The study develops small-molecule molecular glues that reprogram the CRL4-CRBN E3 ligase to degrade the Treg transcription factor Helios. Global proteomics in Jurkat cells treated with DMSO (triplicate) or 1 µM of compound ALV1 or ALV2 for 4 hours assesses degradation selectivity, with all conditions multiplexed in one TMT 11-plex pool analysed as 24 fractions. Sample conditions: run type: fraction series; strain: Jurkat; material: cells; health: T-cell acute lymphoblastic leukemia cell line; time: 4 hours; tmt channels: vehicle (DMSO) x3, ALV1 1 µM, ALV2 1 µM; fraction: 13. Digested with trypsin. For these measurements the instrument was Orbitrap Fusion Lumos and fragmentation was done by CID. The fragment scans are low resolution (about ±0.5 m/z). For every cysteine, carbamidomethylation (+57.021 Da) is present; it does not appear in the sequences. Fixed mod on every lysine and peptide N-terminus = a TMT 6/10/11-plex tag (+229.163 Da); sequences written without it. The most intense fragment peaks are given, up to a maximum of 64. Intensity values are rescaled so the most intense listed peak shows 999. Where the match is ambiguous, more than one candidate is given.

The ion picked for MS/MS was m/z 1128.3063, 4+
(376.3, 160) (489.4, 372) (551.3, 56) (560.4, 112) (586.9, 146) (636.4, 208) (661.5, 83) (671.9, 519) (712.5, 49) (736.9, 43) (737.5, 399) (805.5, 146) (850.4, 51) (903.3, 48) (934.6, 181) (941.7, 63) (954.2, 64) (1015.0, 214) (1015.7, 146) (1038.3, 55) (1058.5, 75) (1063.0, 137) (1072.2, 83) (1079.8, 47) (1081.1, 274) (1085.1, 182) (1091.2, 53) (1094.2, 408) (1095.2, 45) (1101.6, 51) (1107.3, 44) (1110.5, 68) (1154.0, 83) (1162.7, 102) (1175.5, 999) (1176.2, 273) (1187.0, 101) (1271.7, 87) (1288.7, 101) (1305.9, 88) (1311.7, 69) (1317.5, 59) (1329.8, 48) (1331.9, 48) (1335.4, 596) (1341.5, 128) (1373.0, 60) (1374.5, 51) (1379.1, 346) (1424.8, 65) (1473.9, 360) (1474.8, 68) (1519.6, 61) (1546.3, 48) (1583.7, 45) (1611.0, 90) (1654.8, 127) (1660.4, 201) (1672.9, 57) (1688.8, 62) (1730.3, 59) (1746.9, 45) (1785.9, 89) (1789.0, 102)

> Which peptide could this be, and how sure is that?
1. SNHQEFEAVAMPESLESAYPEGSQVGSEVGTVEGSTALK - high

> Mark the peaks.
376.3	y1
489.4	y2
560.4	y3
586.9	b8++
636.4	b9++
661.5	y4
671.9	b10++
737.5	b11++
805.5	y6
850.4	b13++
934.6	y7
1015.0	b16++
1015.7	y8-H2O
1058.5	b17++
1072.2	y20-H2O++
1081.1	y20++
1085.1	b18-H2O++
1094.2	b18++
1101.6	b7
1162.7	y21++
1175.5	b19++
1271.7	b9
1288.7	b21++
1424.8	b24++
1519.6	y28++
1546.3	b27++
1611.0	b28++
1660.4	b29++
1688.8	b30++
1730.3	b31-H2O++
1789.0	b32++

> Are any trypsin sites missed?
Count: 0.

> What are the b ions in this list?
b7, b8, b9, b10, b11, b13, b16, b17, b18, b19, b21, b24, b27, b28, b29, b30 and b32.